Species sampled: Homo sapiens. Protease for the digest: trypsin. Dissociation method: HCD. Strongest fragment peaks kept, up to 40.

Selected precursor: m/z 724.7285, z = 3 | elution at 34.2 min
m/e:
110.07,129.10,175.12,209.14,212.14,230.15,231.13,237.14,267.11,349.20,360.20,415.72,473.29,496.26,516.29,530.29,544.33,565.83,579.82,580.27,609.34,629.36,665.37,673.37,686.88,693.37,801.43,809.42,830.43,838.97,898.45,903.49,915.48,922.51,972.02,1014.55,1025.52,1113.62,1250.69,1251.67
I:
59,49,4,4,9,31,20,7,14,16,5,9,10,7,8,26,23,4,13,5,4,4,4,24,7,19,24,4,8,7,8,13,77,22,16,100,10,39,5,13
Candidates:
  TKHELEALHVVNQEALNAR [99%]
PTMs: none; Chemical formula: C93H154N30O30; Calculated monoisotopic mass: 2171.1447 Da; Error: +8.7 ppm; Explained intensity: 79%; Taxon: Homo sapiens; Observed mass: 2171.164 Da
Peak identities:
110.07,immonium H
175.12,y1
209.14,internal HV-CO
212.14,b2-H2O
230.15,b2
237.14,internal HV
267.11,internal HE
349.20,b3-H2O
360.20,y3
473.29,y4
496.26,b4
530.29,b9++
544.33,y5
579.82,b10++
609.34,b5
629.36,b11++
673.37,y6
801.43,y7
809.42,b7
838.97,y15++
898.45,y8-NH3
903.49,y16++
915.48,y8
922.51,b8
972.02,y17++
1014.55,y9
1113.62,y10
1250.69,y11